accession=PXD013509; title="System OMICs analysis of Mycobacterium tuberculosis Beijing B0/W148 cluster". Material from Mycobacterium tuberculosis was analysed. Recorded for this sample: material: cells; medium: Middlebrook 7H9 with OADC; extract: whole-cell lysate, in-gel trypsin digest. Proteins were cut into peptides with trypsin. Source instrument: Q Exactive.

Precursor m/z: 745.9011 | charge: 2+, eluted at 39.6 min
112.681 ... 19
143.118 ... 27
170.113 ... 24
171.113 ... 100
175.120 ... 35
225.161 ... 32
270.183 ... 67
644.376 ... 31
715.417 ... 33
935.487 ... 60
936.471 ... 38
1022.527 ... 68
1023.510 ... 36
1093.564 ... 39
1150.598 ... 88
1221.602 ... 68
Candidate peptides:
1. VAVAGASGYAGGEILR, 99%
PTMs: none | Mass error: -0.8 ppm | From protein: N-acetyl-gamma-glutamyl-phosphate reductase (argC, P9WPZ9) | Organism: Mycobacterium tuberculosis | Neutral mass: 1489.788 Da
Labelled peaks:
| m/z | ion |
|---|---|
| 171.113 | b2 |
| 1150.598 | y12 |
| 1221.602 | y13 |
| 1022.527 | y10 |
| 270.183 | b3 |
| 935.487 | y9 |
| 1093.564 | y11 |
| 175.120 | y1 |
| 715.417 | y7 |
| 644.376 | y6 |
| 143.118 | a2 |